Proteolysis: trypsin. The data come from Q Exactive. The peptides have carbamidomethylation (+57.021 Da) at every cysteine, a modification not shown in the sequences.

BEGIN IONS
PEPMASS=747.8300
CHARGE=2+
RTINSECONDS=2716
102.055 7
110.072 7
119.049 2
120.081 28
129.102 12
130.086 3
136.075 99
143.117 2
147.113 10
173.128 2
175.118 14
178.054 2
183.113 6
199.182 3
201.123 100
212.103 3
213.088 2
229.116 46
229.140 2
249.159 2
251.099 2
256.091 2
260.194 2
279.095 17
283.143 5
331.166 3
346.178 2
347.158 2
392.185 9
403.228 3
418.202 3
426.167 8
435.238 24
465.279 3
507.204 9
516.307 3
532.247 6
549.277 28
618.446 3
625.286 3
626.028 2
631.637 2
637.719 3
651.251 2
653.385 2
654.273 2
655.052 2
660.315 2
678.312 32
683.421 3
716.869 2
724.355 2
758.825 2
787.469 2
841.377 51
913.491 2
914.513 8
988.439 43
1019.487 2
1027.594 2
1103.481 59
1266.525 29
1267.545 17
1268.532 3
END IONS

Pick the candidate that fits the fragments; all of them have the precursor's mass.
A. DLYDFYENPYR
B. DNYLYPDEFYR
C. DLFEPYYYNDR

DLYDFYENPYR, listed as A. Matching b and y ions: 12 for A, 1 for B and 3 for C.

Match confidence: confident
Peak annotations: 102.055: immonium E; 120.081: immonium F; 136.075: immonium Y; 175.118: y1; 201.123: a2; 212.103: int(NP); 229.116: b2; 251.099: int(YD-CO); 279.095: int(YD); 392.185: b3; 418.202: y3-NH3; 435.238: y3; 507.204: b4; 532.247: y4-NH3; 549.277: y4; 654.273: b5; 660.315: y5-H2O; 678.312: y5; 841.377: y6; 988.439: y7; 1103.481: y8; 1266.525: y9